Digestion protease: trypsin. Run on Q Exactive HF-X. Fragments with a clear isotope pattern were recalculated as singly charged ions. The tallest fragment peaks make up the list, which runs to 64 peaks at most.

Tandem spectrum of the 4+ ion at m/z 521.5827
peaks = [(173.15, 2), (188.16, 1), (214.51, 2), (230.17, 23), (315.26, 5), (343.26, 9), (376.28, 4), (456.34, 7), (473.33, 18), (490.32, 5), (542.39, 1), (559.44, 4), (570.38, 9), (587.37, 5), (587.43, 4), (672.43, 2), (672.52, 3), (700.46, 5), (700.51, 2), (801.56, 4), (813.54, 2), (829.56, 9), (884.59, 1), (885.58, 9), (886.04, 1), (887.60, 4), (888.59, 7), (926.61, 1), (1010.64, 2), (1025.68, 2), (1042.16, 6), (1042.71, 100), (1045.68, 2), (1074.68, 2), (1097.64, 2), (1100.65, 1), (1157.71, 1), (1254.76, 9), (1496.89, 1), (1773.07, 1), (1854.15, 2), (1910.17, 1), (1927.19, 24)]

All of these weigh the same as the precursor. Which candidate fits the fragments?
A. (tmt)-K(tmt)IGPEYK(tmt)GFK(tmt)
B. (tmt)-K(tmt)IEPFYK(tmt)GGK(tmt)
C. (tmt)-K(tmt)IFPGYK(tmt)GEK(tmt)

Answer: B
Matched b and y fragment ions: 4 for A, 10 for B and 4 for C.

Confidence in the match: firm
Assigned peaks:
376.28: y1
490.32: y3
1010.64: y5
1157.71: y6
1254.76: y7
1496.89: y9
587.43: b1
700.51: b2
829.56: b3
926.61: b4
559.44: a1
672.52: a2
801.56: a3
1042.16: p(2+)
230.17: cleaved tag